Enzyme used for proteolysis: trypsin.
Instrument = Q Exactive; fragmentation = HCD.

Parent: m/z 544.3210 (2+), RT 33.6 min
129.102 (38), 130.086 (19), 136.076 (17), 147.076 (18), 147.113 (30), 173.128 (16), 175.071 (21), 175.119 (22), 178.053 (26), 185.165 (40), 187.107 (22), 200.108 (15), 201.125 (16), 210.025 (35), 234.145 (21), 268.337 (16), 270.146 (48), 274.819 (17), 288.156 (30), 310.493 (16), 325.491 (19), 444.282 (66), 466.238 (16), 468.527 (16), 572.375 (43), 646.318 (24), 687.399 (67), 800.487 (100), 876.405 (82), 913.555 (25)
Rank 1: SSILDKPLSK (0.99)
Modifications: none; Molecular formula: C48H86N12O16; Theoretical neutral mass: 1086.6285 Da; Intensity explained: 57%; Bond coverage: 7 of 9; Observed mass: 1086.627 Da
Peak assignments:
y1-H2O 129.102
y1-NH3 130.086
a2 147.076
y1 147.113
int. SI-CO 173.128
b2 175.071
int. SI 201.125
y2 234.145
b3-H2O 270.146
b3 288.156
y4 444.282
y5 572.375
y6 687.399
y7 800.487